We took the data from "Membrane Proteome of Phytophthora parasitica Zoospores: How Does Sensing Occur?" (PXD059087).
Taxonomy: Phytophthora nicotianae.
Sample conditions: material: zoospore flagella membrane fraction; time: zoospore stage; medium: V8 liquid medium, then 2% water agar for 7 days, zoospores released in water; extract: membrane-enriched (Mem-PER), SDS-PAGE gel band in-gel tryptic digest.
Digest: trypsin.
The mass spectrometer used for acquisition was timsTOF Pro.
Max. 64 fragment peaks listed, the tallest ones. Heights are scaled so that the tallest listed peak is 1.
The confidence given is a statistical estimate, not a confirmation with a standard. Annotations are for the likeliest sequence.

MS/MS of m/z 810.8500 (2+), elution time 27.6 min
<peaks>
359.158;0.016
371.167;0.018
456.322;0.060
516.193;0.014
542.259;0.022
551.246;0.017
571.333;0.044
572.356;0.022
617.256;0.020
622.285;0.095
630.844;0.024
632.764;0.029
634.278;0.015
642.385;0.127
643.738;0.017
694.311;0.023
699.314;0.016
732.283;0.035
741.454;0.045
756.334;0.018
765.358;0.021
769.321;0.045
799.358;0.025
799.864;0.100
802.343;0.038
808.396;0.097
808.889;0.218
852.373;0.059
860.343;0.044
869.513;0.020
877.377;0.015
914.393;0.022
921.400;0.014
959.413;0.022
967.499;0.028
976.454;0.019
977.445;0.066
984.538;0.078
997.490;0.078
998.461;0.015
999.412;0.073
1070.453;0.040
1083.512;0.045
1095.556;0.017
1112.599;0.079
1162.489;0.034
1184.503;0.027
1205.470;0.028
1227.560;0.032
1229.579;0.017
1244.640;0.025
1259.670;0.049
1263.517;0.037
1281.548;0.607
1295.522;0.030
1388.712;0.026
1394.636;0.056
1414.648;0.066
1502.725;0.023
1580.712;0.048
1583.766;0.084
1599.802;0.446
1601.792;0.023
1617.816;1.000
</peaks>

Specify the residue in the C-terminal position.
K (lysine).

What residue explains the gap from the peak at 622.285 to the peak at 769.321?
Difference 147.036, in line with methionine (M) with oxidation (residue mass 147.035).

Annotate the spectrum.
b5 551.246, b6 622.285, y12-NH3++ 632.764, y6 694.311, b7 769.321, parent-NH3++ 802.343, y8 852.373, y9 999.412, y10 1070.453, y11 1184.503, y12 1281.548, y13 1394.636

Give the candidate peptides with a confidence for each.
(-17.03)-QDLPNAM(+15.99)SAAEMTDK
Estimated probability: 99%
Other contenders: none found
Likely co-fragmented peptide: QTEFQDQVADPLVK (2+), giving b3 359.158, y4 456.322, y6 642.385, y7 741.454, y8 869.513, b7 877.377, y9 984.538, y10 1112.599, y11 1259.670, y12 1388.712